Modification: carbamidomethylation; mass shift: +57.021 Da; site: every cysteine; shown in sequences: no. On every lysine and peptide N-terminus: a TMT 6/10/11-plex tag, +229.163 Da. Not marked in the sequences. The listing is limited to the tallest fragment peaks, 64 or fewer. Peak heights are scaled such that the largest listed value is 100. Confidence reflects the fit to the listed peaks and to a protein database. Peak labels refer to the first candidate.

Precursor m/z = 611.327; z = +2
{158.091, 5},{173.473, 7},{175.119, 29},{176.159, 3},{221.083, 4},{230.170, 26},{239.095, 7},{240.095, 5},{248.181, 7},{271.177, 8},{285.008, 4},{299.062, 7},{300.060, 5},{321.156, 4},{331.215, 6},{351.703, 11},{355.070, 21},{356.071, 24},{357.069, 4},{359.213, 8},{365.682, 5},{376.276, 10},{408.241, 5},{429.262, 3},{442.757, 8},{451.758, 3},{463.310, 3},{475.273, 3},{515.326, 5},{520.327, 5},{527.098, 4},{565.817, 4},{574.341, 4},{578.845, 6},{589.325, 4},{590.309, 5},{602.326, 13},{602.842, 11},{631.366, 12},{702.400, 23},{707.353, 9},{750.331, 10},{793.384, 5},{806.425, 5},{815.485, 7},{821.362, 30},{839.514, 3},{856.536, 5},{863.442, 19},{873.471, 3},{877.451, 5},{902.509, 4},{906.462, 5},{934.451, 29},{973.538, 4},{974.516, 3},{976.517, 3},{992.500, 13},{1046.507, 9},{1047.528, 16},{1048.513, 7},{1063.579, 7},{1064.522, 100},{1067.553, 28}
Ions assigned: y1 175.119, y7 806.425, y8 863.442, b1 359.213, b5 750.331, b6 821.362, b7 934.451, b8 1047.528, y1-17 158.091, y2-17 271.177, a1 331.215, a3 475.273, a7 906.462, parent-18(2+) 602.326, whole tag 230.170
Shortlist:
1) EGSSCALLR, 99%
Mods: only the fixed ones | Molecular formula: C47[13C]4H89N14[15N]O17S | Share of listed intensity explained: 32% | Protein: Pherophorin domain-containing protein (CHLRE_14g612633v5, A0A2K3CXE4) | Location: 10042-10050 | Organism: Chlamydomonas reinhardtii | Neutral mass: 1220.639 Da

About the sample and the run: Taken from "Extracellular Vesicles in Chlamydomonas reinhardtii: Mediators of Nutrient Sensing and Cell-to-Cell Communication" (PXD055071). This one is from Chlamydomonas reinhardtii. The study examines extracellular vesicles released by the green microalga Chlamydomonas reinhardtii at different growth stages and under nitrogen depletion. EV proteomes were compared across logarithmic growth, nitrogen depletion and plateau (stationary) stage cultures, each in triplicate. Cells grown in TAP or nitrogen-free TAP under continuous light at 25 °C; extracellular vesicles isolated from culture medium and proteins analysed by LC-MS/MS on an Orbitrap Fusion. Proteolysis was carried out with trypsin. Spectra were acquired by HCD fragmentation; the instrument was Orbitrap Fusion.